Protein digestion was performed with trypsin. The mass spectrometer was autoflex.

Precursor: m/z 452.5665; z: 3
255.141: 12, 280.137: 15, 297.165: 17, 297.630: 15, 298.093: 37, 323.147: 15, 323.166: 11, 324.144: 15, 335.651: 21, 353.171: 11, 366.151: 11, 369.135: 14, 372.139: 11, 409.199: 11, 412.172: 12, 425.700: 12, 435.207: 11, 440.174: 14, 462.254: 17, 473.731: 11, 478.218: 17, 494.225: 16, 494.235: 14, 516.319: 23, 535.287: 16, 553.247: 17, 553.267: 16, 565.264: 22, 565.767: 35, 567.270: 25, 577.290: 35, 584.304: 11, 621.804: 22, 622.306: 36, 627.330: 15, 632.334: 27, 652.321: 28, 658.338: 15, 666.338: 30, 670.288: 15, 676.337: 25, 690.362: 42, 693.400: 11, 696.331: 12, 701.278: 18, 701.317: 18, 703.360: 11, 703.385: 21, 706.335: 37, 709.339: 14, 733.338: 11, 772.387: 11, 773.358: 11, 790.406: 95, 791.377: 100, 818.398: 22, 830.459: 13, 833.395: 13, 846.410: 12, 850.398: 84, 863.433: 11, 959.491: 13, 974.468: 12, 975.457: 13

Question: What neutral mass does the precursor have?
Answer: Evaluating 3 × (m/z − 1.00728) gives 1354.678 Da.

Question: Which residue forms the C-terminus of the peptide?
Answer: Histidine [H].

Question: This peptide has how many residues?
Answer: Residue count: 12.

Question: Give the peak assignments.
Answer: 478.218: y4; 577.290: y5 +V; 690.362: y6 +I; 850.398: y7 +C[Carbamidomethyl]; 425.700: y7++; 494.235: y8++ +H; 565.264: y10++ +AA; 621.804: y11++ +L; 666.338: b6; 323.147: int GHQ; 369.135: int AHC[Carbamidomethyl]; 440.174: int AAHC[Carbamidomethyl]

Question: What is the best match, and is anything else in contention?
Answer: {"LLAAHC[Carbamidomethyl]IVGHQH": "99%"}

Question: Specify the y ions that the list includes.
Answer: y4, y5, y6, y7, y8, y10 and y11.